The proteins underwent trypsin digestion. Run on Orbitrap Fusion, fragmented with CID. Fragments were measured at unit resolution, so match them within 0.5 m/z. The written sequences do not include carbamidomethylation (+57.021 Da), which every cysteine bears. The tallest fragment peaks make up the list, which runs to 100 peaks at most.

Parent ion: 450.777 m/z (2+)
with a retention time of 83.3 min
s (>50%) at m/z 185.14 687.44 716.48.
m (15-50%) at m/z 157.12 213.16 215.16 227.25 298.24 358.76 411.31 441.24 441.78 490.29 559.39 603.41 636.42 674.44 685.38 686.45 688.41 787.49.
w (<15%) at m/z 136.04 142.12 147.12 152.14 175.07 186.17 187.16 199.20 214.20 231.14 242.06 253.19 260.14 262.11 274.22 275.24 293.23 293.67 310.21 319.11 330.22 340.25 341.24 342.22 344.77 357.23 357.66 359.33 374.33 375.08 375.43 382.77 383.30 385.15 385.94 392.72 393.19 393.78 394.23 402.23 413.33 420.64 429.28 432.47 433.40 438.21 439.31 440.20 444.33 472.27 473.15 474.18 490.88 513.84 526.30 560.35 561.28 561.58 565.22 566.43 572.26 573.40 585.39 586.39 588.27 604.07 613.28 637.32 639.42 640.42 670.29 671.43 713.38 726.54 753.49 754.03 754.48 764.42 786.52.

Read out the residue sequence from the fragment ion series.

The precursor, m/z 450.777 with charge state 2+, has neutral mass 899.539 Da.

Stepping through the y ions from the C-terminus, beginning from water plus a proton (19.018):
y1 175.07: +156.05 = R
y2 262.11: +87.04 = S
y4 490.29: +228.18 = a gap, perhaps D + L/I, or E + V, or M + P, or N + N
y5 603.41: +113.12 = L/I
y6 716.48: +113.07 = L/I
y7 787.49: +71.01 = A
MH+ - last y ion: 113.06 = L/I

Reading the b ions from the N-terminus, with a proton (1.007) as the start:
b2 185.14: +184.13 = a gap, perhaps A + L/I, or P + S
b3 298.24: +113.10 = L/I
b4 411.31: +113.07 = L/I
b5 526.30: +114.99 = D
b6 639.42: +113.12 = L/I
b7 726.54: +87.12 = S
Interval from the last b ion to the full peptide (MH+ less H2O): 156.00 = R

We match the spectrum to LALLDISR, calculated mass 899.544 Da. The ladders do not distinguish L from I.

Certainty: good, 95%
Assignments: a2 or y1-H2O at 157.12; y1 at 175.07; b2 at 185.14; y2 at 262.11; b3 at 298.24; y3-H2O at 357.23; y6(2+) at 358.76; a4 at 383.30; b4 at 411.31; prec-H2O(2+) at 441.78; y4-H2O at 472.27; y4 at 490.29; b5 at 526.30; y5-H2O at 585.39; y5 at 603.41; b6 at 639.42; y6 at 716.48; b7 at 726.54; y7 at 787.49